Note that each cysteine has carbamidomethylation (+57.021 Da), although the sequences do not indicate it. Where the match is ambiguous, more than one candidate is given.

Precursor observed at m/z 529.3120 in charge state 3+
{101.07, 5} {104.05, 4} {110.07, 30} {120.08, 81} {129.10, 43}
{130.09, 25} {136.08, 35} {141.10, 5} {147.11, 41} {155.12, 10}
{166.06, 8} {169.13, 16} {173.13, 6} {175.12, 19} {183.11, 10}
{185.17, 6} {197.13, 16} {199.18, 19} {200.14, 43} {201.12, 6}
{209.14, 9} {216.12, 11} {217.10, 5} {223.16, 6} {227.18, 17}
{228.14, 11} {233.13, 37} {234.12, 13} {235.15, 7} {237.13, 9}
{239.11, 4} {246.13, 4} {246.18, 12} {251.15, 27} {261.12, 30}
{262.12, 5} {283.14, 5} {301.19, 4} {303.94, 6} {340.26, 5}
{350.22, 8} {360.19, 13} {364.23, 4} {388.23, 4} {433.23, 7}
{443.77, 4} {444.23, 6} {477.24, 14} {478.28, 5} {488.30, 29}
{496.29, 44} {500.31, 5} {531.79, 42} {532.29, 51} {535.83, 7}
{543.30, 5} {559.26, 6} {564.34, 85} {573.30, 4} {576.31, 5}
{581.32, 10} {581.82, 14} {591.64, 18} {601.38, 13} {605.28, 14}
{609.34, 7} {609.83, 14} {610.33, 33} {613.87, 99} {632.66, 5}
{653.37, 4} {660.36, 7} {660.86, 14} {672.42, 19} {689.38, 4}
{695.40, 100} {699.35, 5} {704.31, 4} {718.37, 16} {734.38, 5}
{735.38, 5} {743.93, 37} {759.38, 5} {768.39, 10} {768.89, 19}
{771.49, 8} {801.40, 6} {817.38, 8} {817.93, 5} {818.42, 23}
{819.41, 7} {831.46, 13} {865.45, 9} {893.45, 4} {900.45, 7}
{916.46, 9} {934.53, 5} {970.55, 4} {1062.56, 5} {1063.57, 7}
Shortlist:
- VPYVGALQGGLTVRR - secure
Molecular formula: C71H120N22O19 | Theoretical neutral mass: 1584.9100 Da | Error: +2.6 ppm | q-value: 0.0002 | Observed mass: 1584.914 Da | Stretches of unproven order: Q8-R14
Fragment matches: 175.12 y1, 443.77 y8++, 500.31 y9++, 535.83 y10++, 564.34 y11++, 613.87 y12++, 695.40 y13++, 743.93 y14++, 496.29 y14+++, 197.13 b2, 360.19 b3, 169.13 a2, 228.14 int(VGA), 101.07 Imm-Q, 136.08 Imm-Y

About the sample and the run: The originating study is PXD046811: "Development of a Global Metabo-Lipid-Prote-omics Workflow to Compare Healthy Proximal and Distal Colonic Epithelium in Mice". Source species: Mus musculus. Sample conditions: genotype: wild type; health: healthy. The digest was prepared with trypsin. Acquired on Q Exactive HF-X with HCD.